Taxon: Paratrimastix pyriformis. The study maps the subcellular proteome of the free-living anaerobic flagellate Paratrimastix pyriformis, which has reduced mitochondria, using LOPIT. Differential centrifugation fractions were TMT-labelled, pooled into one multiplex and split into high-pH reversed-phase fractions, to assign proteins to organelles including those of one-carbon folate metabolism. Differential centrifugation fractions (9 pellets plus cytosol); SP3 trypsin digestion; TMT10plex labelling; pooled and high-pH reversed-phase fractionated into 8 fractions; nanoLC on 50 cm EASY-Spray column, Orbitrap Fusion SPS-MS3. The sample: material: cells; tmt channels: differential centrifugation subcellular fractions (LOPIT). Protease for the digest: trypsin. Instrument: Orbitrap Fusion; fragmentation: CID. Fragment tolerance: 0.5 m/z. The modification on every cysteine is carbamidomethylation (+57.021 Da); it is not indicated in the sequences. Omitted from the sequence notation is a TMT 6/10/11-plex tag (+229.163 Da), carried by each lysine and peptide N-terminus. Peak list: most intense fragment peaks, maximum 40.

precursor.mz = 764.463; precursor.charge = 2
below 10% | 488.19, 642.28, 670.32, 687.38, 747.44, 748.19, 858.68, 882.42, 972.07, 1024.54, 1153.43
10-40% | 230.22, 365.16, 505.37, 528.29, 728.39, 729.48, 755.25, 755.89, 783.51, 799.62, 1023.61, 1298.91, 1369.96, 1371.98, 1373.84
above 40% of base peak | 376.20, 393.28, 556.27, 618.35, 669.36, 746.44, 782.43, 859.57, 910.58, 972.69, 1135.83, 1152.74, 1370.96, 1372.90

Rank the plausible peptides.
YYLLQLEK, very high, 99%

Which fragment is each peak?
b3 (669.36) | y7 (1135.83) | y5 (859.57) | b5 (910.58) | b2 (556.27) | b1 (393.28) | y3 (618.35) | y4 (746.44) | y6 (972.69) | b4 (782.43) | y1 (376.20) | b7 (1152.74) | y2 (505.37) | prec-H2O++ (755.89) | b6 (1023.61) | y4-H2O (728.39) | a1 (365.16) | a2 (528.29) | b4 M+1 (783.51) | b3 M+1 (670.32) | y4 M+1 (747.44) | a5 (882.42) | y2-NH3 (488.19) | b6 M+1 (1024.54)

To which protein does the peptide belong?
CRE-RME-8 protein (PAPYR_609, A0ABQ8UXX0), residues 765 to 772.